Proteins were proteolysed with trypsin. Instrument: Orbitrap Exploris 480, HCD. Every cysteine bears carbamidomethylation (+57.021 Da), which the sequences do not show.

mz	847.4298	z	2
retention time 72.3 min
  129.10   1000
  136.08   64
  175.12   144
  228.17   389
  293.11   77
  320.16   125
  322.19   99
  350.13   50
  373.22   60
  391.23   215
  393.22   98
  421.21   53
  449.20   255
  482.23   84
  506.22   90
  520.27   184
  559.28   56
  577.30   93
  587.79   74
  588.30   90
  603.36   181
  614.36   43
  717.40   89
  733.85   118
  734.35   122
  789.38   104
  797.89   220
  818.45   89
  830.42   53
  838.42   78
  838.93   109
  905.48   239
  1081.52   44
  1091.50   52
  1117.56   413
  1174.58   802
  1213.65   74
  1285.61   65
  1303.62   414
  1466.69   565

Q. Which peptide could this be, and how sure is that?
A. VKYEGPDSTNPLAFR
How sure: near certain, 99%

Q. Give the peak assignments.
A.
* 175.12 = y1+
* 322.19 = y2+
* 393.22 = y3+
* 603.36 = y5+
* 717.40 = y6+
* 818.45 = y7+
* 905.48 = y8+
* 1117.56 = y10+
* 559.28 = y10++
* 1174.58 = y11+
* 587.79 = y11++
* 1303.62 = y12+
* 1466.69 = y13+
* 733.85 = y13++
* 797.89 = y14++
* 228.17 = b2+
* 391.23 = b3+
* 520.27 = b4+
* 577.30 = b5+
* 789.38 = b7+
* 1091.50 = b10+
* 1285.61 = y12-H2O+
* 373.22 = b3-H2O+
* 838.42 = prec-H2O++
* 293.11 = int. YE
* 350.13 = int. YEG
* 421.21 = int. KYE
* 136.08 = immonium Y
* 588.30 = y11++ iso1
* 734.35 = y13++ iso1
* 838.93 = prec-H2O++ iso1

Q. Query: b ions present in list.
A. b2, b3, b4, b5, b7 and b10.

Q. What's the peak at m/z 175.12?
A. The identity of the m/z 175.12 peak is y1+: the last residue (R), charge 1+.

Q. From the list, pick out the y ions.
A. y1, y2, y3, y5, y6, y7, y8, y10, y11, y12, y13 and y14.